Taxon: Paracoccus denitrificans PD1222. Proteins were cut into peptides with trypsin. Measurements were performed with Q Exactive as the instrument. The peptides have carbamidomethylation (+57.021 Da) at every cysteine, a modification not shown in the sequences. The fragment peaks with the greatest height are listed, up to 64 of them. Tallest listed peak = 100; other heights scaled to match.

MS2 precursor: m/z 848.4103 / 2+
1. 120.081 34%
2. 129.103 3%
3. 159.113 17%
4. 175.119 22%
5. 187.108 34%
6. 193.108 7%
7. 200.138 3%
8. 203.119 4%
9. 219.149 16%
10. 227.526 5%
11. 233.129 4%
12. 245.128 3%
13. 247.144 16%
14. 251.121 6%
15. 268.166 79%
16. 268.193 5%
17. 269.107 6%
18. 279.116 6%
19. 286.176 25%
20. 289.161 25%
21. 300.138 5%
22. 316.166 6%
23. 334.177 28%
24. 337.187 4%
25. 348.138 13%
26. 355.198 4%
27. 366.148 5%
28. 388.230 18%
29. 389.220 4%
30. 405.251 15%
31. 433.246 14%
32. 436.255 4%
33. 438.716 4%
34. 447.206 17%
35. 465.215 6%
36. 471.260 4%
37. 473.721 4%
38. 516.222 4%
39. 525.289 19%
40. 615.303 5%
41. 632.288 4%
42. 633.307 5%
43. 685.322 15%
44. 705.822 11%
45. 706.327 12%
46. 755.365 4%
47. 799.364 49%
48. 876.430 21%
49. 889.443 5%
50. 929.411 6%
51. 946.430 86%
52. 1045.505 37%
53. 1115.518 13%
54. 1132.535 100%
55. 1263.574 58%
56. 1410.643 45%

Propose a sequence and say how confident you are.
VSVFMSVFNCHVNR
Posterior probability: 0.99

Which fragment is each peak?
y(9) 1132.535, y(7) 946.430, b(3)-H2O 268.166, y(10) 1263.574, y(6) 799.364, y(11) 1410.643, y(8) 1045.505, immonium F 120.081, b(2) 187.108, int. SVF 334.177, y(2) 289.161, b(3) 286.176, y(1) 175.119, y(4) 525.289, y(3) 388.230, a(2) 159.113, int. VF 247.144, int. VF-CO 219.149, y(5) 685.322, a(4) 405.251, b(4) 433.246, int. FMS-H2O 348.138, y(9)-NH3 1115.518, y(11)++ 13C 706.327, y(11)++ 705.822, int. FM 279.116, int. SVF-H2O 316.166, y(7)-NH3 929.411, y(7)-NH3++ 465.215, int. FM-CO 251.121, int. FMS 366.148, b(6)-H2O 633.307, y(12)++ 755.365, y(10)++ 632.288, y(7)++ 473.721